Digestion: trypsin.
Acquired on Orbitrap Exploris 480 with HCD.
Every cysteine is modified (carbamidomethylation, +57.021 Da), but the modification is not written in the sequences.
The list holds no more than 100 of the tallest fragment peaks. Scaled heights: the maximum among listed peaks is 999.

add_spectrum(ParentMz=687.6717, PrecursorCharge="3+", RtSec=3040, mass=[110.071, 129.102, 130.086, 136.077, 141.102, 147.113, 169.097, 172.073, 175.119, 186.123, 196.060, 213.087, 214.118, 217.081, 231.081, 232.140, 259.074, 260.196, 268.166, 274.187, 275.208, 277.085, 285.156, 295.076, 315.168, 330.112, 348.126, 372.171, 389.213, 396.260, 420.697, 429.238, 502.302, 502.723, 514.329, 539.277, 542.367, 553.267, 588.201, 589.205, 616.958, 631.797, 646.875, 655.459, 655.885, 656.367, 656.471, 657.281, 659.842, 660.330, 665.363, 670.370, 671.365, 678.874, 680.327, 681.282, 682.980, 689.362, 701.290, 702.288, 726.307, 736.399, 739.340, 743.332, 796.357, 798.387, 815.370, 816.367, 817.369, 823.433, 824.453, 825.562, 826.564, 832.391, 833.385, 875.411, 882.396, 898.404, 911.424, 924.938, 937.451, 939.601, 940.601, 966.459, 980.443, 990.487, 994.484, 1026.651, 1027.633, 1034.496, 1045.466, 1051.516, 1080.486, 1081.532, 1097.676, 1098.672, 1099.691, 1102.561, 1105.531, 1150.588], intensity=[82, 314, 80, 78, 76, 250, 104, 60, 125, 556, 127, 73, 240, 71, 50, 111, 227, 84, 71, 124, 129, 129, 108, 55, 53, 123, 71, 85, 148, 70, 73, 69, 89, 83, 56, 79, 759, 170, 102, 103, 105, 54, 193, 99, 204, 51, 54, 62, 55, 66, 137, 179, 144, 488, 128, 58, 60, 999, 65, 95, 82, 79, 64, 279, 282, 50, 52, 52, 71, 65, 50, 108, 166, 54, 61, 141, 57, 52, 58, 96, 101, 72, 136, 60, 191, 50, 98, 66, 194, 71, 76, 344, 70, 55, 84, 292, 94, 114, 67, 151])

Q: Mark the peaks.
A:
147.11  y1 +K
389.21  y3 +NQ
502.30  y4 +I
665.36  y5 +Y
736.40  y6 +A
823.43  y7 +S
994.48  y9 +GN
1051.52  y10 +G
1150.59  y11 +V
659.84  y13^2 +PA
214.12  b2 +NV
315.17  b3 +T
743.33  b7
911.42  b9 +PA
129.10  y1-18
130.09  y1-17
1034.50  y10-17
726.31  b7-17
186.12  a2
268.17  internal-PAV
285.16  internal-AVGG
136.08  imm. Y

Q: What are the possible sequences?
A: NVTAENNPAVGGNSAYINQK
Match confidence: very high, 99%
Looks chimeric with: EM[+15.9949]ASNGLIPGIKK (2+), giving y2 275.21, b2 277.09, b3 348.13, y5 542.37, b8 832.39, y9 939.60, y11 1097.68